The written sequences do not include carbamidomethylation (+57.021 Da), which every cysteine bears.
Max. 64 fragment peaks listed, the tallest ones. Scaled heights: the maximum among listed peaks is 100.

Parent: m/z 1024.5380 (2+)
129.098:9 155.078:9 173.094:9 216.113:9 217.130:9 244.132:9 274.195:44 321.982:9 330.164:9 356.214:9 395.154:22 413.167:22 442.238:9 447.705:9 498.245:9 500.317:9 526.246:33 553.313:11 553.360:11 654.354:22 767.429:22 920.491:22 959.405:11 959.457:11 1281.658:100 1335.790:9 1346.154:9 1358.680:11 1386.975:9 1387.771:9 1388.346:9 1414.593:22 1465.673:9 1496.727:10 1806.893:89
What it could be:
1. LKPGEELPTYTGPYIDVR, toss-up, 60%
Neutral mass: 2047.061 Da
Peaks accounted for: 1281.658 (y11+), 1806.893 (y16+), 274.195 (y2+), 413.167 (int(PGEE)), 654.354 (b6+), 767.429 (b7+), 920.491 (y8+)

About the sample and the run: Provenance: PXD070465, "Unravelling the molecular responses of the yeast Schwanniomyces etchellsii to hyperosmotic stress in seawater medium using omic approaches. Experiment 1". Proteins were cut into peptides with trypsin. Instrument = TripleTOF 6600+.